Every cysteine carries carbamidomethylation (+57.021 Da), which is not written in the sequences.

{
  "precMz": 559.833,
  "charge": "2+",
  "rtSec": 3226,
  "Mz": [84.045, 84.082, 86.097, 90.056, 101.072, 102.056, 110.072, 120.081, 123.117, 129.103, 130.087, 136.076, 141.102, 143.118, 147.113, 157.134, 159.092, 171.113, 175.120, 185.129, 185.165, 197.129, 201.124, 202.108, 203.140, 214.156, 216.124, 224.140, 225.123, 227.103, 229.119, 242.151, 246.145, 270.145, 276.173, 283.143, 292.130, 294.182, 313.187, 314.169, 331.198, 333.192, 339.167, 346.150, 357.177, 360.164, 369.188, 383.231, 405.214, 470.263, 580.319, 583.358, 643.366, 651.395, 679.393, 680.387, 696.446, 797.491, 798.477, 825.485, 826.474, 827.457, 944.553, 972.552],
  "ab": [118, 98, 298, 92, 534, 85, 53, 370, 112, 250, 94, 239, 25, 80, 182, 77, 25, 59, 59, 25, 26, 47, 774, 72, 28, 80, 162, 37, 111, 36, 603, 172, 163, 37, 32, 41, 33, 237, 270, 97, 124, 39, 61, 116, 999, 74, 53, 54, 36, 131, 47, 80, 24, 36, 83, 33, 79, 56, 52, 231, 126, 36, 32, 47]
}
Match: REALLLEFK [very high, 99%]
Calculated mass: 1117.6495 Da
Intensity explained: 27%
Bonds covered: 4 of 8
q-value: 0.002
From protein: Small ribosomal subunit protein uS14c (rps14, D1J7A5)
Protein positions: 24-32
Taxon: Ectocarpus siliculosus
Ions assigned: E-H2O immonium at 84.045; K-NH3 immonium at 84.082; L/I immonium at 86.097; E immonium at 102.056; F immonium at 120.081; y1-H2O at 129.103; y1-NH3 at 130.087; y1 at 147.113; y2-H2O at 276.173; y2 at 294.182; y3-H2O at 405.214; b5 at 583.358; b6 at 696.446; a7 at 797.491; b7 at 825.485; y8-H2O at 944.553; b8 at 972.552

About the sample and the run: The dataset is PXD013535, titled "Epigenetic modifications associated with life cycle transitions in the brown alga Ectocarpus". The sample was sourced from Ectocarpus siliculosus. Recorded for this sample: strain: Ec32; material: histones from isolated nuclei; extract: acid-extracted histones, SDS-PAGE gel band, protease digest. For digestion, trypsin was used. MS instrument: Q Exactive HF-X | fragmentation: HCD.